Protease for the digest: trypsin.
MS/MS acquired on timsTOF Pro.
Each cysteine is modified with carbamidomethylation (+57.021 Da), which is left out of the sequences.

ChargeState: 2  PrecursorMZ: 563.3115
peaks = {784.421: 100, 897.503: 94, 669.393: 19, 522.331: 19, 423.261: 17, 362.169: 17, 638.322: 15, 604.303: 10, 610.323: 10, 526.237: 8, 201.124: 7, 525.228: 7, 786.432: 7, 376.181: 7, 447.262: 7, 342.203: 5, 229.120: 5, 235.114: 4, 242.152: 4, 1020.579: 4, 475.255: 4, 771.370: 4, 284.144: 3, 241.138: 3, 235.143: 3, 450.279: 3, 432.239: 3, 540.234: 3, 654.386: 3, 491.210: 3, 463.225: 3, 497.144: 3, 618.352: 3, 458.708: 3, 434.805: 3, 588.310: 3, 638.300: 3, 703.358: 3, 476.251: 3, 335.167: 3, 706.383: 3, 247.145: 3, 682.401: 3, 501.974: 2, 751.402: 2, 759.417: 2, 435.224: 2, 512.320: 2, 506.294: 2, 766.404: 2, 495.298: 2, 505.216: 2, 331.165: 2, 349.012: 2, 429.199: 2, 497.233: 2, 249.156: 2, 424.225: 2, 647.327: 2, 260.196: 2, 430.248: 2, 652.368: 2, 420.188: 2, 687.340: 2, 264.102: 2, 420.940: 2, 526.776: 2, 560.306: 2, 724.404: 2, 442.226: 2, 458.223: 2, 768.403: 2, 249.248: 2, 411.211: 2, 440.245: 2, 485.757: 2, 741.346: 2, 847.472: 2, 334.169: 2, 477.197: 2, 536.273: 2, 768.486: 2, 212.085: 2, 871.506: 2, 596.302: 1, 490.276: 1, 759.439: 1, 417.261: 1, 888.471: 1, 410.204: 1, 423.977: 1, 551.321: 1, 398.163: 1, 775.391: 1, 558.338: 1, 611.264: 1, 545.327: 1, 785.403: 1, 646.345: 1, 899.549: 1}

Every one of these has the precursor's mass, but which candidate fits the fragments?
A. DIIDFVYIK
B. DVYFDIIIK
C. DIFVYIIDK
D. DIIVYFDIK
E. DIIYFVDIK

A fits best. Counting the matched b and y ions gives 10 for A, 2 for B, 6 for C, 6 for D and 6 for E.

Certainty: almost certain, 99%
Assigned peaks:
mz,ion
784.421,y6+
897.503,y7+
669.393,y5+
522.331,y4+
423.261,y3+
362.169,int(DFV)
604.303,b5+
201.124,a2+
342.203,b3+
229.120,b2+
475.255,int(IDFV)
703.358,b6+
247.145,int(FV)
766.404,y6-H2O+
260.196,y2+
652.368,y5-NH3+
440.245,y7-H2O++
410.204,int(FVY)